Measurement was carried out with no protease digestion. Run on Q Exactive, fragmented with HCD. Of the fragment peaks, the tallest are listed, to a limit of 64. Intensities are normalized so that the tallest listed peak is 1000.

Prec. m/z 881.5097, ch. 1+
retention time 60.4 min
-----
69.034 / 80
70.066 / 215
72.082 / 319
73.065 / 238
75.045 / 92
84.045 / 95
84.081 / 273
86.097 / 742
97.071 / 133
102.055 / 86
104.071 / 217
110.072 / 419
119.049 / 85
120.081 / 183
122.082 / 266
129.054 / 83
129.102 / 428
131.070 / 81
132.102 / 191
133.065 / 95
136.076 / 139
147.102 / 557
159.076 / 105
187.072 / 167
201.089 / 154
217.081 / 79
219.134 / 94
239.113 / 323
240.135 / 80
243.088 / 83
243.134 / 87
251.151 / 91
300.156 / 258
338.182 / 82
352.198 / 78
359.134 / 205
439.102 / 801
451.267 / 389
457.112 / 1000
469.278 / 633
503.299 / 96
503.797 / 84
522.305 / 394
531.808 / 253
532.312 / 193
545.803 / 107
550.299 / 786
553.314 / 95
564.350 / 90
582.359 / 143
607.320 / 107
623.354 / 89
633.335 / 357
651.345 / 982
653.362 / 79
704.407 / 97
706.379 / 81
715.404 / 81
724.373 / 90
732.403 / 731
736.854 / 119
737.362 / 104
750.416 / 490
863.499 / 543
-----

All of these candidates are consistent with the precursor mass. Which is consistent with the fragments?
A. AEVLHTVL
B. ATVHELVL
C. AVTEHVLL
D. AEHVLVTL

The answer is A. Count the b and y ions that match: 8 for A, 3 for B, 2 for C and 4 for D.

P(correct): 99%
Labelled peaks: 651.345 -> b(6); 550.299 -> b(5); 86.097 -> Imm-L/I; 732.403 -> b(7)-H2O; 469.278 -> y(4); 863.499 -> p-H2O; 750.416 -> b(7); 110.072 -> Imm-H; 522.305 -> a(5); 451.267 -> y(4)-H2O; 633.335 -> b(6)-H2O; 239.113 -> int HT; 72.082 -> Imm-V; 300.156 -> b(3); 132.102 -> y(1); 201.089 -> b(2); 582.359 -> y(5); 84.045 -> Imm-E-H2O; 251.151 -> int LH; 564.350 -> y(5)-H2O; 623.354 -> a(6); 102.055 -> Imm-E; 338.182 -> int HTV; 352.198 -> int LHT